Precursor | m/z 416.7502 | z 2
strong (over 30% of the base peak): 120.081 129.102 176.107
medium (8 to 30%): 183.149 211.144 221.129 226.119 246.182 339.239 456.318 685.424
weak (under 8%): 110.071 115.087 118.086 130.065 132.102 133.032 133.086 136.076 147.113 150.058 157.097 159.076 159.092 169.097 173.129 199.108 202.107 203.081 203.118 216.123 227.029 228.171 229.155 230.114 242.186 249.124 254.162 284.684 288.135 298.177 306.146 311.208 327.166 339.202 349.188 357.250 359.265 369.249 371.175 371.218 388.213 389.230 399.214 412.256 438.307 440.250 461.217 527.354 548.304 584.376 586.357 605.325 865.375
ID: FTGAPLKV - 99%
Molecular formula: C40H65N9O10; Matched intensity: 63%; Backbone bonds with an ion: 7 of 7; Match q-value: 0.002; Species: Homo sapiens; Measured neutral mass: 831.486 Da; Order taken from the database: none
Explained peaks:
| m/z | ion |
|---|---|
| 118.086 | y1+ |
| 120.081 | immonium F |
| 159.076 | internal TG |
| 169.097 | internal AP |
| 183.149 | internal PL-CO |
| 211.144 | internal PL |
| 221.129 | a2+ |
| 226.119 | internal GAP |
| 228.171 | y2-H2O+ |
| 229.155 | y2-NH3+ |
| 230.114 | internal TGA |
| 242.186 | internal LK |
| 246.182 | y2+ |
| 249.124 | b2+ |
| 288.135 | b3-H2O+ |
| 306.146 | b3+ |
| 327.166 | internal TGAP |
| 339.202 | internal GAPL |
| 339.239 | internal PLK |
| 359.265 | y3+ |
| 438.307 | y4-H2O+ |
| 456.318 | y4+ |
| 527.354 | y5+ |
| 584.376 | y6+ |
| 685.424 | y7+ |

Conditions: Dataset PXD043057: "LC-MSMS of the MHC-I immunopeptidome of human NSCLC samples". This sample is of Homo sapiens origin. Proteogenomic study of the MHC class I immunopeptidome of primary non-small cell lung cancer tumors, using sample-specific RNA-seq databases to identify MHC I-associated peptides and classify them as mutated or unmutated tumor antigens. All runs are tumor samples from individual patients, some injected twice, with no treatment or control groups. Experimental condition: material: lung tumor tissue; clinical group: non-small cell lung carcinoma; extract: MHC class I immunoprecipitation (W6/32), eluted peptides. Measurement was carried out with no protease digestion. These spectra were measured on orbitrap.